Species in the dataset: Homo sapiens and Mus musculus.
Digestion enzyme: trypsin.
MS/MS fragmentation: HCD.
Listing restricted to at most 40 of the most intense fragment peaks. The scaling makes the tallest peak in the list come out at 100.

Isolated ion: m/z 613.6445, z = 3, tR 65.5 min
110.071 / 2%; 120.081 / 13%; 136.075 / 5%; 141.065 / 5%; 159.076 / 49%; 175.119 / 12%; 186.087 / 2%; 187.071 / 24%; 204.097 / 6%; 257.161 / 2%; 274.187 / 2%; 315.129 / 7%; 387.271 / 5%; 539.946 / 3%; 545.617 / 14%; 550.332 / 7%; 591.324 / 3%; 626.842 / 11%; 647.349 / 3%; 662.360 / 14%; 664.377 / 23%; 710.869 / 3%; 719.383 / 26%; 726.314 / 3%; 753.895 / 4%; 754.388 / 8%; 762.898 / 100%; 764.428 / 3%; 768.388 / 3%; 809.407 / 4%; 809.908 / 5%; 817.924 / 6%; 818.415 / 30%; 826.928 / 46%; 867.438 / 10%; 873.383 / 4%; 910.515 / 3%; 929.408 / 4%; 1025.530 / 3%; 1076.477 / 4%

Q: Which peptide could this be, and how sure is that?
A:
1) DAQSNAARDFVNYLVR - confident, 99%

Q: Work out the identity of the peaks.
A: 762.898 -> y13++, 159.076 -> a2, 826.928 -> y14++, 818.415 -> y14-NH3++, 719.383 -> y12++, 187.071 -> b2, 664.377 -> y5, 662.360 -> y11++, 120.081 -> imm(F), 175.119 -> y1, 626.842 -> y10++, 754.388 -> y13-NH3++, 550.332 -> y4, 315.129 -> b3, 817.924 -> y14-H2O++, 387.271 -> y3, 136.075 -> imm(Y), 929.408 -> b9, 753.895 -> y13-H2O++, 1076.477 -> b10, 910.515 -> y7, 647.349 -> y5-NH3, 591.324 -> y9++, 710.869 -> y12-NH3++, 274.187 -> y2, 186.087 -> internal NA, 257.161 -> y2-NH3

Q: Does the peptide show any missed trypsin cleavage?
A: After R8; 1 in total.

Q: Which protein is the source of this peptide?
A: ATP-dependent RNA helicase A (DHX9, Q08211, Homo sapiens), residues 56 to 71 (other genes whose proteins hold it: 1).

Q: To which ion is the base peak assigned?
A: At m/z 762.898 the ion is y13++, which denotes the last 13 residues (SNAARDFVNYLVR), charge 2+.